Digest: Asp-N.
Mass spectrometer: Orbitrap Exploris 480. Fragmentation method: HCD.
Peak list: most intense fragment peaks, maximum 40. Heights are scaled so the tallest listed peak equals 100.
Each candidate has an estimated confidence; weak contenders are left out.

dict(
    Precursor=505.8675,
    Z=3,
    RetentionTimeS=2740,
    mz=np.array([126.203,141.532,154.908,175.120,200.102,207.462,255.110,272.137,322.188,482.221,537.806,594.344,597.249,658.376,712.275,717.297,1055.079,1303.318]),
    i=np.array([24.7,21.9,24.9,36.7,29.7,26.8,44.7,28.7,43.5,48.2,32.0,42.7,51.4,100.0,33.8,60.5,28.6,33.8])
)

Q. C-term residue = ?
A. It is arginine (R).

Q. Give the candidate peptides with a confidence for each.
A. DRWGSDSDDC[Carbamidomethyl]FR
P(correct): 99%

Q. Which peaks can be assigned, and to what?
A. 175.120: y1; 255.110: b2-NH3; 272.137: b2; 322.188: y2; 482.221: y3; 597.249: y4; 712.275: y5; 717.297: b6

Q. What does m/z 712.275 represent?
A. The peak at m/z 712.275 is the ion y5, which here means the last 5 residues (DDCFR), charge 1+.

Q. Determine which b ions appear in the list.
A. b2 and b6.

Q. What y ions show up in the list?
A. y1, y2, y3, y4 and y5.

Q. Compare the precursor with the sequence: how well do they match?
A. -2.5 ppm, based on a calculated m/z of 505.8688.